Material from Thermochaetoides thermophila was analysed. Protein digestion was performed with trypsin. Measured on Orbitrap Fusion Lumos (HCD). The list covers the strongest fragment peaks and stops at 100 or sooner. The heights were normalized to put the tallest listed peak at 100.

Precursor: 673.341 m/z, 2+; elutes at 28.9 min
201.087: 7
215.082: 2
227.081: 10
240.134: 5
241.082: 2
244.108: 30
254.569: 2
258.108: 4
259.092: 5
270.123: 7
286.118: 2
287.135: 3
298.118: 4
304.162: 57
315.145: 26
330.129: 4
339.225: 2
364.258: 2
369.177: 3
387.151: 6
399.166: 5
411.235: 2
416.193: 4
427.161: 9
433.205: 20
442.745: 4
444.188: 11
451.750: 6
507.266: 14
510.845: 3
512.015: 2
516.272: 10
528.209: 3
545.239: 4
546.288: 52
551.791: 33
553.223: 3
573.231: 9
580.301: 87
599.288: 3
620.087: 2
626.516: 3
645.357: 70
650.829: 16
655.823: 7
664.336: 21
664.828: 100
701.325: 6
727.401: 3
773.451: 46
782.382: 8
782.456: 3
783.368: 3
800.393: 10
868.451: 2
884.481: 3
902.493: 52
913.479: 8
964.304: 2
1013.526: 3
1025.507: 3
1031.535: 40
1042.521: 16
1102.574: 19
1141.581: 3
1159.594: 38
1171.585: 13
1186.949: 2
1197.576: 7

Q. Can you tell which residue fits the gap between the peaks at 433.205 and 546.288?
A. The peaks are 113.083 apart, matching leucine or isoleucine (L/I) with residue mass 113.084.

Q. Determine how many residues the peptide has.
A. Residue count: 11.

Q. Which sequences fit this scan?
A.
- WGAEEKVIEER [99%]

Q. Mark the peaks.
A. 201.087 is internal-AE | 241.082 is internal-EE-H2O | 244.108 is b2 | 258.108 is internal-GAE | 259.092 is internal-EE | 287.135 is y2-NH3 | 304.162 is y2 | 315.145 is b3 | 330.129 is internal-AEE | 387.151 is internal-GAEE | 416.193 is a4 | 433.205 is y3 | 442.745 is y7-H2O(2+) | 444.188 is b4 | 451.750 is y7(2+) | 507.266 is y8-H2O(2+) | 516.272 is y8(2+) | 545.239 is a5 | 546.288 is y4 | 551.791 is y9(2+) | 573.231 is b5 | 580.301 is y10(2+) | 645.357 is y5 | 664.336 is precursor-H2O(2+) | 664.828 is precursor-NH3(2+) | 701.325 is b6 | 773.451 is y6 | 782.382 is b7-H2O | 783.368 is b7-NH3 | 800.393 is b7 | 884.481 is y7-H2O | 902.493 is y7 | 913.479 is b8 | 1013.526 is y8-H2O | 1031.535 is y8 | 1042.521 is b9 | 1102.574 is y9 | 1141.581 is y10-H2O | 1159.594 is y10

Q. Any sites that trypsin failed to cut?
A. 1 missed: after K6.

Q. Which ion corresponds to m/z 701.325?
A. m/z 701.325 is assigned as b6, that is, the first 6 residues (WGAEEK), charge 1+.